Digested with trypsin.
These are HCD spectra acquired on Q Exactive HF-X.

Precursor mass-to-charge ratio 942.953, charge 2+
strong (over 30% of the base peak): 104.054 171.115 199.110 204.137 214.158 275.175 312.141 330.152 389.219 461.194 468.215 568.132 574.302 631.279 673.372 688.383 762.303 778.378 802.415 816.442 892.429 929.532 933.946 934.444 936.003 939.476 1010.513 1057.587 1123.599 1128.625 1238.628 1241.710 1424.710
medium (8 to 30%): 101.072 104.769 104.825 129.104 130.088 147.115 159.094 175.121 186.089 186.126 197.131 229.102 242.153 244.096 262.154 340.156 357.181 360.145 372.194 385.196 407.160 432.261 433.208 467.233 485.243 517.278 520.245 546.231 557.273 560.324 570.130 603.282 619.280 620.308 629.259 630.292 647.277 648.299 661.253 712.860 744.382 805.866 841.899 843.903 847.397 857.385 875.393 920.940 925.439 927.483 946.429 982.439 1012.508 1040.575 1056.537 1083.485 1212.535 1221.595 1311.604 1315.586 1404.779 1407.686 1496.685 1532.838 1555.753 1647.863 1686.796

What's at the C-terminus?
Residue: lysine (K).

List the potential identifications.
TPMMWDIAHEVGQNAGK
P(correct): 99%

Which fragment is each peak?
101.072 imm. Q
104.054 imm. M
129.104 y1-18
130.088 y1-17
147.115 y1
159.094 imm. W
171.115 a2
186.089 internal GQ
186.126 y2-18
199.110 b2
204.137 y2
229.102 internal PM
275.175 y3
312.141 b3-18
330.152 b3
360.145 internal PMM
372.194 y4-17
389.219 y4
461.194 b4
517.278 y5
546.231 internal PMMW
557.273 y6-17
574.302 y6
619.280 a5
647.277 b5
661.253 internal PMMWD
673.372 y7
712.860 y13^2
762.303 b6
778.378 y14^2
802.415 y8
805.866 b14^2
843.903 y15^2
847.397 a7
857.385 b7-18
875.393 b7
892.429 y16^2
933.946 precursor-18^2
934.444 precursor-17^2
939.476 y9
946.429 b8
1010.513 y10
1083.485 b9
1123.599 y11
1212.535 b10
1221.595 y12-17
1238.628 y12
1311.604 b11
1407.686 y13-17
1424.710 y13
1496.685 b13
1555.753 y14
1686.796 y15

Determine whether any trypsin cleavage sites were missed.
No.

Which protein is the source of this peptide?
diacetyl reductase [(S)-acetoin forming] (KII88_05215, A0AB35FZA3, Leuconostoc gelidum), residues 187 to 203; it is shared, with other genes numbering 2.

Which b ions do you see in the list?
b2, b3, b4, b5, b6, b7, b8, b9, b10, b11, b13 and b14.

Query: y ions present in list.
y1, y2, y3, y4, y5, y6, y7, y8, y9, y10, y11, y12, y13, y14, y15 and y16.